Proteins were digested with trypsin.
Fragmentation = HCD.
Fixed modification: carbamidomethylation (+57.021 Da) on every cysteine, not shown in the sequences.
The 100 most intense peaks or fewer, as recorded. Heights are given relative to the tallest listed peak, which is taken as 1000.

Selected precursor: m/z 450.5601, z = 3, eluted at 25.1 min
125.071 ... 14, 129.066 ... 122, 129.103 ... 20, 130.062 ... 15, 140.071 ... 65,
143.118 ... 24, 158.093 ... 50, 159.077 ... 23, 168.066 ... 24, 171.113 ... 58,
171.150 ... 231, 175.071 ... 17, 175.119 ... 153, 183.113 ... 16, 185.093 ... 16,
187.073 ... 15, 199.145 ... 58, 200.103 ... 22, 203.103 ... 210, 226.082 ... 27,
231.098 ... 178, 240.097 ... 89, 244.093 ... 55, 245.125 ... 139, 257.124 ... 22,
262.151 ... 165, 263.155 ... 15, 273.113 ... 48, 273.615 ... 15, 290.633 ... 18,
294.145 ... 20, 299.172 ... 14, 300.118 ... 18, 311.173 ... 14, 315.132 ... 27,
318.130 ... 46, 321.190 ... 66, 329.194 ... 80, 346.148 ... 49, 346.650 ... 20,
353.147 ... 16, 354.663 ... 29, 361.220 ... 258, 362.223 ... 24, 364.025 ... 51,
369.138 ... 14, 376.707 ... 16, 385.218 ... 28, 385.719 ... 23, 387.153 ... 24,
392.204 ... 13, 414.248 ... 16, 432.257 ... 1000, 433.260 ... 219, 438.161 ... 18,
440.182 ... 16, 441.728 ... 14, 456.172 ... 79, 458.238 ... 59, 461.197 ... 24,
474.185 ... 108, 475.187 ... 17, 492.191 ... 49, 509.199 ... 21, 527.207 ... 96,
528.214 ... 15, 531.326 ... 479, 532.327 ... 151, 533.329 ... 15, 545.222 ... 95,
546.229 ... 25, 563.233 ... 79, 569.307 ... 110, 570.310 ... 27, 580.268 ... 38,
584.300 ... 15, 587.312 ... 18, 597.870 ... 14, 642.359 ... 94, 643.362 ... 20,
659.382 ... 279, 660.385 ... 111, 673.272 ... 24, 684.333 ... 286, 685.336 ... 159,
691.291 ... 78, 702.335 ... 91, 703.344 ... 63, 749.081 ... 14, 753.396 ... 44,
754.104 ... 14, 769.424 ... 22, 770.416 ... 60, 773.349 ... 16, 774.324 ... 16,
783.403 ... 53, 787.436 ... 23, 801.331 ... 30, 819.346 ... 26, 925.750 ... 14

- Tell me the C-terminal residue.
  Residue: arginine (R).

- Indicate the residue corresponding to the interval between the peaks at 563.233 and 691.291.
  A gap of 128.058 fits glutamine (Q), residue mass 128.059.

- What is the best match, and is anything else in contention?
  TESSSAQQVAVSR [99%]

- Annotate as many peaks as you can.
  - VA-CO internal, 143.118
- y1-NH3, 158.093
- SA internal, 159.077
- VA internal, 171.113
- SS internal, 175.071
- y1, 175.119
- AQ internal, 200.103
- a2, 203.103
- b2, 231.098
- y2-NH3, 245.125
- QQ internal, 257.124
- y2, 262.151
- y2 M+1, 263.155
- QVA internal, 299.172
- b3-H2O, 300.118
- b3, 318.130
- y6-H2O²⁺, 321.190
- y3, 361.220
- y3 M+1, 362.223
- y7-H2O²⁺, 385.218
- y7-H2O²⁺ M+1, 385.719
- b4-H2O, 387.153
- y4-H2O, 414.248
- y4, 432.257
- y4 M+1, 433.260
- b5-H2O, 474.185
- b5-H2O M+1, 475.187
- b5, 492.191
- y5, 531.326
- y5 M+1, 532.327
- y5 M+2, 533.329
- b6-H2O, 545.222
- b6-H2O M+1, 546.229
- b6, 563.233
- y6-NH3, 642.359
- y6-NH3 M+1, 643.362
- y6, 659.382
- y6 M+1, 660.385
- b7, 691.291
- y7-NH3, 770.416
- b8-H2O, 801.331
- b8, 819.346

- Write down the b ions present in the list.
  b2, b3, b5, b6, b7 and b8.

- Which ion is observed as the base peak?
  Assignment for m/z 432.257: y4, i.e. the last 4 residues (AVSR), charge 1+.